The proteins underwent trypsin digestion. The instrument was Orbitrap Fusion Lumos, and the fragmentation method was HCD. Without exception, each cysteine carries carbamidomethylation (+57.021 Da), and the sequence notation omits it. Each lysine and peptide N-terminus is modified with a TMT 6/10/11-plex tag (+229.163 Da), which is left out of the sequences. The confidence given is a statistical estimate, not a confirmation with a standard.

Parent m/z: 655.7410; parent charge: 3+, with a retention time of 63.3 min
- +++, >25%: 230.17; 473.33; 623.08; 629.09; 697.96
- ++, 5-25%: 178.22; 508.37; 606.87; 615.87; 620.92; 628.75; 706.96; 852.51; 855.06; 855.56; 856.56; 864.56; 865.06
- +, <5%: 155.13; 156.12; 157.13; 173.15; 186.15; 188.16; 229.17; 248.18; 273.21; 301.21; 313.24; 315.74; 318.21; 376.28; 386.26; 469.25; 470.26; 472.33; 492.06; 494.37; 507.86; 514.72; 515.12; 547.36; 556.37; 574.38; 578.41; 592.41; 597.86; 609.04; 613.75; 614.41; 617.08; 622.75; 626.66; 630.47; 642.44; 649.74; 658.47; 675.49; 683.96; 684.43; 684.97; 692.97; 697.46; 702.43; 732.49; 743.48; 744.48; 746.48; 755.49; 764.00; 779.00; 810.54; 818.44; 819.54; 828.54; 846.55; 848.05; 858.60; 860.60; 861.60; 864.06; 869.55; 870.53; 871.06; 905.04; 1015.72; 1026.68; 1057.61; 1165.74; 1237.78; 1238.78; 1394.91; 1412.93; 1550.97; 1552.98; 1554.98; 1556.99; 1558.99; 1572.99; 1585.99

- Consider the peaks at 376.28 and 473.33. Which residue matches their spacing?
  The observed gap, 97.05, agrees with the residue mass of proline (P), 97.05.

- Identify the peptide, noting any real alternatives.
  AKKPAGAT[Phospho]PK (confidence 0.99)

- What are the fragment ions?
  376.28 y1, 473.33 y2, 301.21 b1, 658.47 b2, 1015.72 b3, 508.37 b3^2+, 592.41 b5^2+, 620.92 b6^2+, 556.37 y3-H3PO4, 684.43 y5-H3PO4, 852.51 y7-H3PO4, 1394.91 b8-H3PO4, 697.96 b8-H3PO4^2+, 746.48 b9-H3PO4^2+, 273.21 a1, 630.47 a2, 623.08 parent-H3PO4^3+, 649.74 parent-H2O^3+, 230.17 cleaved tag

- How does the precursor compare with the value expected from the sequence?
  +0.8 ppm, based on a calculated m/z of 655.7405.

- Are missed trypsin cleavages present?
  It contains 1, located after K2.

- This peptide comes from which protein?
  Histone H1.5 (H1-5, P43276), residues 128 to 137; it is shared, with other genes numbering 1.